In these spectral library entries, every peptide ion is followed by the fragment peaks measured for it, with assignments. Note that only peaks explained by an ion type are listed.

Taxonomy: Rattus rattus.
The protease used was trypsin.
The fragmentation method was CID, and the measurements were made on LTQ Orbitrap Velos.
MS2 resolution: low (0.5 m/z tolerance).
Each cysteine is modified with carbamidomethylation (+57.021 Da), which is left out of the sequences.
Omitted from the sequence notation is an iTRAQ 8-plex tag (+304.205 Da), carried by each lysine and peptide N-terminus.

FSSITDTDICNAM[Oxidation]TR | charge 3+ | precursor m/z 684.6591
276.2; 15 <y2>
423.3; 25 <y3>
452.5; 23 <b1>
476.4; 9 <y4-H2O>
494.3; 21 <y4>
495.4; 6 <y4 isotope>
539.4; 12 <b2>
577.4; 7 <b8-H2O++>
586.6; 6 <b8++>
590.4; 7 <y5-H2O>
608.4; 74 <y5>
609.5; 13 <y5 isotope>
626.5; 12 <b3>
721.5; 14 <b4-H2O>
739.5; 29 <b4>
740.4; 10 <b4 isotope>
750.3; 17 <y6-H2O>
768.5; 100 <y6>
769.6; 25 <y6 isotope>
815.7; 12 <b12++>
840.6; 17 <b5>
881.6; 7 <y7>
955.6; 13 <b6>
996.5; 6 <y8>
1171.7; 19 <b8>
1172.7; 7 <b8 isotope>
Certainty: secure, 99%